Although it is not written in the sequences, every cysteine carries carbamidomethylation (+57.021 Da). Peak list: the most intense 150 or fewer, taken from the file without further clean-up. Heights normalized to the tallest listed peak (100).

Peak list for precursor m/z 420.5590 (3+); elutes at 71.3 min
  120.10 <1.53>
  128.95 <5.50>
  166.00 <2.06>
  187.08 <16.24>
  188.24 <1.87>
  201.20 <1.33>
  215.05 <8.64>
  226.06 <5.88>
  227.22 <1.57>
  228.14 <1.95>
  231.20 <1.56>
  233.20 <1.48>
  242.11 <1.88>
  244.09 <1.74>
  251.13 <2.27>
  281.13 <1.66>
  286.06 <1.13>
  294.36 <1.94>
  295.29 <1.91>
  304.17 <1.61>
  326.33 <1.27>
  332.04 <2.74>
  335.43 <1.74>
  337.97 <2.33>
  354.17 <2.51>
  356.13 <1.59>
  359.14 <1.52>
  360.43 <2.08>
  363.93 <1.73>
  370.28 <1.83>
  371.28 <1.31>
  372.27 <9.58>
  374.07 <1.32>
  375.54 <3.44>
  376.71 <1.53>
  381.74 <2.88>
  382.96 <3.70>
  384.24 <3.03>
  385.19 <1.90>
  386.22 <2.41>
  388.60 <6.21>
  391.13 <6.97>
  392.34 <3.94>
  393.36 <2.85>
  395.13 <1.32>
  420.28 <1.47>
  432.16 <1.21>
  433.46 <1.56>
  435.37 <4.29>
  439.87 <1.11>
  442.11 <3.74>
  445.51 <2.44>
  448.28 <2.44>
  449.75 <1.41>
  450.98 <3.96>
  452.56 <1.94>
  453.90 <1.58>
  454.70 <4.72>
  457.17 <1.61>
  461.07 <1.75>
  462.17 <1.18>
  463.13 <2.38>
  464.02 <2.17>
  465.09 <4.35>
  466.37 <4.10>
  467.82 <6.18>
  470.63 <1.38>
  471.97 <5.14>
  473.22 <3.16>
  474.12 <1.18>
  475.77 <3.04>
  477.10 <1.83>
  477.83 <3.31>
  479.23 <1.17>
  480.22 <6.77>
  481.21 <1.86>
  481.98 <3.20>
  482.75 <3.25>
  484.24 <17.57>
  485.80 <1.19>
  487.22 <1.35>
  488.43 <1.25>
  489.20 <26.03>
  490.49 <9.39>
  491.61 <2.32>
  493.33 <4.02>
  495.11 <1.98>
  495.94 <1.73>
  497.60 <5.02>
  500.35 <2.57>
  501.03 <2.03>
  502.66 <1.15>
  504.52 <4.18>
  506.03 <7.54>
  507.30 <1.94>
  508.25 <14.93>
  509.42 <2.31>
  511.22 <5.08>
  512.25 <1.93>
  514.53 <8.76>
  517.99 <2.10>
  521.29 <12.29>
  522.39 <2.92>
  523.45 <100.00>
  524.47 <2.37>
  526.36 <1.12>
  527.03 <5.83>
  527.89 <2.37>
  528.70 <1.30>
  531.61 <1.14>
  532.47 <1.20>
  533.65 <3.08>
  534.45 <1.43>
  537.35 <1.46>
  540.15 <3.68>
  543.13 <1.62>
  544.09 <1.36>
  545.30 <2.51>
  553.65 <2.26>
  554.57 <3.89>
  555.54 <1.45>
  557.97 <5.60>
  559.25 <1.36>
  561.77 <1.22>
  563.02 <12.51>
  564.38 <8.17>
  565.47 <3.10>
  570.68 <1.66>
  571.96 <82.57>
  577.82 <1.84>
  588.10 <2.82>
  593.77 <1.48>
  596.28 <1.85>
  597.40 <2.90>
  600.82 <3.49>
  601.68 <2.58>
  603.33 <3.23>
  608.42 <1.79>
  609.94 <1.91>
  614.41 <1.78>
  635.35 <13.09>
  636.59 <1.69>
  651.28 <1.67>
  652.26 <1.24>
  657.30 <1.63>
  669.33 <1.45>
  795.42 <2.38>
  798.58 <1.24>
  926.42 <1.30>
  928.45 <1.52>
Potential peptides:
* DVLHGIKSEYV	confident, 99%
Modified residues: none
Precursor error: -0.5 ppm
Cleavages seen: 5 of 10
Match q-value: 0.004
From protein: Fimbrin (fim1, O59945)
Residues: 547-557
Taxon: Schizosaccharomyces pombe
Precursor neutral mass: 1258.655 Da
Fragment assignments: 187.08 = a2, 215.05 = b2, 490.49 = b9^2+, 514.53 = y9-H2O^2+, 523.45 = y9^2+, 563.02 = b10-H2O^2+, 571.96 = b10^2+, 635.35 = b6, 795.42 = y7

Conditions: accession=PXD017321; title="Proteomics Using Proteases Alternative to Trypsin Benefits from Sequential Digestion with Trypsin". Biological source: Schizosaccharomyces pombe OY26. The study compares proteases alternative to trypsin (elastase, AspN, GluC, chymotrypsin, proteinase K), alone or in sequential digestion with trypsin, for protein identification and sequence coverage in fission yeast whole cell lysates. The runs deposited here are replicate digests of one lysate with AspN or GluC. Sample conditions: strain: oy26; material: whole cell lysate; extract: in-gel digest with AspN. Proteolysis was carried out with Asp-N. The instrument was LTQ Orbitrap Elite, and the fragmentation method was CID. The fragment scans are low resolution (about ±0.5 m/z).